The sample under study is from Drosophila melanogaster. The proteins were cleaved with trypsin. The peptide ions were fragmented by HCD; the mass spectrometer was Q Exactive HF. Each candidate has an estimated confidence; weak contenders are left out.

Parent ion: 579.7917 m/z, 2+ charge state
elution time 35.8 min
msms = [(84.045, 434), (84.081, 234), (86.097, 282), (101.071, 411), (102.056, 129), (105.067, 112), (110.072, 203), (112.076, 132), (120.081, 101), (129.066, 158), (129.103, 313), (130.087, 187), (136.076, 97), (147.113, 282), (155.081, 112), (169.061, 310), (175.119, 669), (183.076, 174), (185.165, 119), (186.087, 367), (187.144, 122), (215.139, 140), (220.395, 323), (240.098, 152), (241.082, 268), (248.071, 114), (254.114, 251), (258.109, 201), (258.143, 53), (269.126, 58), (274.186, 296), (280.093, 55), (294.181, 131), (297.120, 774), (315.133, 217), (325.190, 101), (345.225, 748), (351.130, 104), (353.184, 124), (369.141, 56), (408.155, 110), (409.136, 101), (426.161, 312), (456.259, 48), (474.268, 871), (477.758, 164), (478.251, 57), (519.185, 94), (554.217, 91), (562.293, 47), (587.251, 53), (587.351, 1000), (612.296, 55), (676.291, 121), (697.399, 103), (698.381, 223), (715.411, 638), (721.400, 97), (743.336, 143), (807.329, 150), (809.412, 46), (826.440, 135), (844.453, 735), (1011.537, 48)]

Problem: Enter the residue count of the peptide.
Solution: The peptide is 10 residues long.

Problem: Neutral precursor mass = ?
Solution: Mass (neutral) 1157.569 Da, computed as (m/z − 1.00728) × 2.

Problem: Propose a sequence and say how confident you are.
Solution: EGQEQLEAVR (0.99)

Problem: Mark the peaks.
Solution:
175.12: y1
274.19: y2
345.23: y3
474.27: y4
587.35: y5
294.18: y5++
715.41: y6
844.45: y7
315.13: b3
456.26: y4-H2O
697.40: y6-H2O
698.38: y6-NH3
826.44: y7-H2O
477.76: y8-H2O++
478.25: y8-NH3++
169.06: b2-H2O
297.12: b3-H2O
426.16: b4-H2O
554.22: b5-H2O
102.06: a1
186.09: int. GQ
240.10: int. QE-H2O
258.11: int. QE
84.05: immonium E-H2O
86.10: immonium L/I
101.07: immonium Q